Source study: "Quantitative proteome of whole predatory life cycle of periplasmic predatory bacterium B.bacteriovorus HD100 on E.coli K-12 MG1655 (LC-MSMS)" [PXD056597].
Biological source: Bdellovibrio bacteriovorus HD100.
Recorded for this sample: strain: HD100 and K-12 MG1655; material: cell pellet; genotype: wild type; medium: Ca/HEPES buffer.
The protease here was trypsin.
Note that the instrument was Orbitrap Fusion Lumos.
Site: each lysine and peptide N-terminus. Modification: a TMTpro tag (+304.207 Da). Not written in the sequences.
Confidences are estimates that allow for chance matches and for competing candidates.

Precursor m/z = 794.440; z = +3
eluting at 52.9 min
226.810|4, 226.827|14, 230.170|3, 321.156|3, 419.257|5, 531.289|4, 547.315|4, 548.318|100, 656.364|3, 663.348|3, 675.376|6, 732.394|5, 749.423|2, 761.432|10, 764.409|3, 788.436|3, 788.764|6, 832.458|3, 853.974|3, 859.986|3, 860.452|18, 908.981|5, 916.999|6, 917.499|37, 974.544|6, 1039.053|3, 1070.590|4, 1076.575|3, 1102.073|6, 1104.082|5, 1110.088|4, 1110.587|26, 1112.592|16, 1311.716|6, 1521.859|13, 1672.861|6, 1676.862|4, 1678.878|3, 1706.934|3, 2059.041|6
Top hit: NQQGQPISEKDPLYR
Chance of being right: 99%
Monoisotopic mass: 2380.2996 Da; Intensity explained: 70%; Bond coverage: 8 of 14; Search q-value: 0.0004; Taxon: Bdellovibrio bacteriovorus; Precursor neutral mass: 2380.298 Da; Residues the ladder does not order: P6-I7, S8-K10, P12-R15
Identified fragments:
548.32 → y(4)
663.35 → y(5)
1311.72 → y(8)
656.36 → y(8)++
1521.86 → y(10)
761.43 → y(10)++
1706.93 → y(12)
853.97 → y(12)++
419.26 → b(1)
547.32 → b(2)
675.38 → b(3)
732.39 → b(4)
860.45 → b(5)
1070.59 → b(7)
859.99 → b(10)++
917.50 → b(11)++
321.16 → y(2)-NH3
531.29 → y(4)-NH3
908.98 → b(11)-NH3++
832.46 → a(5)
788.44 → p-H2O+++
788.76 → p-NH3+++
764.41 → int. SEKD
974.54 → int. PISEKD